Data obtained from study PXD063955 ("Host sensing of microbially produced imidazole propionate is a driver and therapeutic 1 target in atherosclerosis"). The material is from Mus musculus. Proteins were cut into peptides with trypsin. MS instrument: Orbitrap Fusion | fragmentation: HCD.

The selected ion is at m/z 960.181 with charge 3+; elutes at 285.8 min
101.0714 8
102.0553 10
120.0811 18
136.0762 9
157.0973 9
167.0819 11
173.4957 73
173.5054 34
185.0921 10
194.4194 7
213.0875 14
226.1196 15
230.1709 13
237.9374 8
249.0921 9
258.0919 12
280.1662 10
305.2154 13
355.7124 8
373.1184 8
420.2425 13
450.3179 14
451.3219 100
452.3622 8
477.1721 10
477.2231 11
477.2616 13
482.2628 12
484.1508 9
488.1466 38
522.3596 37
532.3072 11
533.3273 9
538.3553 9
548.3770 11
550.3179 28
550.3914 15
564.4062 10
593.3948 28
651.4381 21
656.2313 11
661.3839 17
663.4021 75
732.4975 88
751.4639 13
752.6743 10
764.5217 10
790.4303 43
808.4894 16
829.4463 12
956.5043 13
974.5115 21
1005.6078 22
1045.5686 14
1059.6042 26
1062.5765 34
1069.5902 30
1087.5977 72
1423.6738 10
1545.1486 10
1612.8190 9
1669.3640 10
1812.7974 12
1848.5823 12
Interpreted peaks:
101.0714 → imm. Q
102.0553 → imm. E
305.2154 → whole tag
373.1184 → PDC(cam) internal
420.2425 → b1
451.3219 → y1
488.1466 → PDC(cam)D internal
533.3273 → b2
564.4062 → y2
661.3839 → b3
732.4975 → y4
790.4303 → b4
956.5043 → b6-H2O
974.5115 → b6
1005.6078 → y6
1059.6042 → a7
1069.5902 → b7-H2O
1087.5977 → b7
Proposed sequence: (tmtpro)-DLQEPSIPDC(cam)DVSIC(cam)LPALK(tmtpro) (prob. 99%)
PTMs: a TMTpro tag on the N-terminus, carbamidomethylation on C10, carbamidomethylation on C15 and a TMTpro tag on K20; Formula: C113[13C]14H210N26[15N]4O40S2; Intensity explained: 42%; Backbone bonds with an ion: 10 of 19; Organism: Mus musculus